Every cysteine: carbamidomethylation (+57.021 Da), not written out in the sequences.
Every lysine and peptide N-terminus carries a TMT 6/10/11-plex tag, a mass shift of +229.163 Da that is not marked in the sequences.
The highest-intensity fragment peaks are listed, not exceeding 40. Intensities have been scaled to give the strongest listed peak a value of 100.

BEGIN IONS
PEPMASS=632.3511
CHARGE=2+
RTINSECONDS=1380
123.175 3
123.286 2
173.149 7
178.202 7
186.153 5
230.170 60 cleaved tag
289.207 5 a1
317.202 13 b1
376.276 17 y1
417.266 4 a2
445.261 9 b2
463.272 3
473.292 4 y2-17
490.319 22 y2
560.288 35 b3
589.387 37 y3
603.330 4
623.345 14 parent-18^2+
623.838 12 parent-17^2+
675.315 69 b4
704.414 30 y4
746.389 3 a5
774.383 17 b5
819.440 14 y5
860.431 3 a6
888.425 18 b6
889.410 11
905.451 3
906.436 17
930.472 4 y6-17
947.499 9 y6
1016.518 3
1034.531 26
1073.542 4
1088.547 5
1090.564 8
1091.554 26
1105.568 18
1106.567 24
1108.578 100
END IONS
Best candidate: SQDDVNK (confidence 99%)
Molecular formula: C47[13C]8H92N12[15N]2O19
Calculated monoisotopic mass: 1262.6872 Da
Error: +0.3 ppm
Backbone bonds with an ion: 6 of 6
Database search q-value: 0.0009
Protein: Collagen alpha-1(XIV) chain (Col14a1, Q80X19)
Taxon: Mus musculus
Measured neutral mass: 1262.688 Da

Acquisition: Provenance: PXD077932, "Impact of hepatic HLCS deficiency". The sample derives from Mus musculus. Conditions of this sample: run type: fraction series; material: liver; genotype: Hlcs floxed; time: 24 h fasted; tmt mix: eGFP-injected control and iCre-injected Hlcs liver knockout; fraction: 23. The peptides result from digestion with trypsin. Instrument used: Orbitrap Fusion Lumos. Fragmentation used: HCD.